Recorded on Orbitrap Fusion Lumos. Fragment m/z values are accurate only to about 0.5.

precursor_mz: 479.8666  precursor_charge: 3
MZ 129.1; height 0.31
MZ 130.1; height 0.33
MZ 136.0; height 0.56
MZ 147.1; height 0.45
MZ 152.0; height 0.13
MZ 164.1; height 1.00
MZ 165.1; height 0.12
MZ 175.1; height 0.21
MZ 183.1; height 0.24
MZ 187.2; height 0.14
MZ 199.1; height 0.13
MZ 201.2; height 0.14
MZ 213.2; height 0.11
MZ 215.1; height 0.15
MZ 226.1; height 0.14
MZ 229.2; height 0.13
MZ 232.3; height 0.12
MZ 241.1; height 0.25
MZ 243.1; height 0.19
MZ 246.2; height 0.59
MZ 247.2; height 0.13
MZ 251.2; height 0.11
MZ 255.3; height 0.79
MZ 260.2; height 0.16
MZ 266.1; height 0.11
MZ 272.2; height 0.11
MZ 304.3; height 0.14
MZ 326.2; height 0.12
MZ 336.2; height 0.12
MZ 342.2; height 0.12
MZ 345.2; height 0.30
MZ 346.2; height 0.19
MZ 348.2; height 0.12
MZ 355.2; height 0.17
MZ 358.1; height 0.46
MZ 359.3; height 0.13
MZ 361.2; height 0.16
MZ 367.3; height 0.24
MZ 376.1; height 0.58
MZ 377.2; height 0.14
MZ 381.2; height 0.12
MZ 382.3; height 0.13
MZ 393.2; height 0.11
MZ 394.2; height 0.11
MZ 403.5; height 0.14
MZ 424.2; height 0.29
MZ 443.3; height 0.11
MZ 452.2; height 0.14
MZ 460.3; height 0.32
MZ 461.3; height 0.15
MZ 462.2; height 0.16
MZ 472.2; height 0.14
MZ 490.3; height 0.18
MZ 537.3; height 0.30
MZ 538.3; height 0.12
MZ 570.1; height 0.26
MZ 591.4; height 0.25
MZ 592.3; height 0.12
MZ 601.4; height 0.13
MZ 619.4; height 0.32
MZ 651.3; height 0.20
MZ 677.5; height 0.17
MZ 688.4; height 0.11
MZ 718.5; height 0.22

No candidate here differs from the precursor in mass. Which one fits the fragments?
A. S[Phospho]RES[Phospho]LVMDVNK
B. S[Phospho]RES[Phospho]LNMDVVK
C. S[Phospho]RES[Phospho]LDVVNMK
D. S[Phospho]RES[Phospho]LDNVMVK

S[Phospho]RES[Phospho]LNMDVVK, choice B. Count the b and y ions that match: 2 for A, 7 for B, 4 for C and 5 for D.

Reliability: confident, 99%
Explained peaks:
* 147.1 = y1
* 246.2 = y2
* 345.2 = y3
* 460.3 = y4
* 591.4 = y5
* 367.3 = b5++
* 129.1 = y1-H2O
* 130.1 = y1-NH3
* 229.2 = y2-NH3
* 226.1 = b2-H3PO4
* 355.2 = b3-H3PO4
* 358.1 = b5-H2O++
* 424.2 = b6++ or y10+++
* 592.3 = y5 M+1